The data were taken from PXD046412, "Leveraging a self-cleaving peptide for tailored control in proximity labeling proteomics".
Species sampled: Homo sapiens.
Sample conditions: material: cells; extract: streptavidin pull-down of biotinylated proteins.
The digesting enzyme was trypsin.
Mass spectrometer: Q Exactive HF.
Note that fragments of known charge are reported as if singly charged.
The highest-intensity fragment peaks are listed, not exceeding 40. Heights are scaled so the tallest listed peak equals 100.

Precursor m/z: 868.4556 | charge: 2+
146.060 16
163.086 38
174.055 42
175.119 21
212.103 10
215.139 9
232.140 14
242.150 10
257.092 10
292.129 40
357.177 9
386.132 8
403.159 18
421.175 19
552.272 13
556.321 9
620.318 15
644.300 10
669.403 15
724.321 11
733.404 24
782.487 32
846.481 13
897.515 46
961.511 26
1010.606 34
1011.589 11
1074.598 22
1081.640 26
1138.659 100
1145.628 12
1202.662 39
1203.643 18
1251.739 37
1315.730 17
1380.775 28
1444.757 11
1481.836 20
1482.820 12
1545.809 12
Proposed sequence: W(+3.99)TELGALDILQM(+15.99)LGR (confidence 90%)
Modified residues: oxidation to kynurenine on W1 and oxidation on M12
Calculated monoisotopic mass: 1734.8975 Da
Share of listed intensity explained: 78%
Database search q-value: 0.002
Species: Homo sapiens
Neutral mass: 1734.897 Da
Residues whose order the peaks leave open: Q11-L13
Peak identities:
- 163.086: a1
- 175.119: y1
- 232.140: y2
- 242.150: internal-LGA
- 292.129: b2
- 357.177: internal-GALD
- 403.159: b3-H2O
- 421.175: b3
- 556.321: y5-CH4SO
- 620.318: y5
- 644.300: b6-H2O
- 669.403: y6-CH4SO
- 733.404: y6
- 782.487: y7-CH4SO
- 846.481: y7
- 897.515: y8-CH4SO
- 961.511: y8
- 1074.598: y9
- 1081.640: y10-CH4SO
- 1138.659: y11-CH4SO
- 1145.628: y10
- 1202.662: y11
- 1251.739: y12-CH4SO
- 1315.730: y12
- 1380.775: y13-CH4SO
- 1444.757: y13
- 1481.836: y14-CH4SO
- 1545.809: y14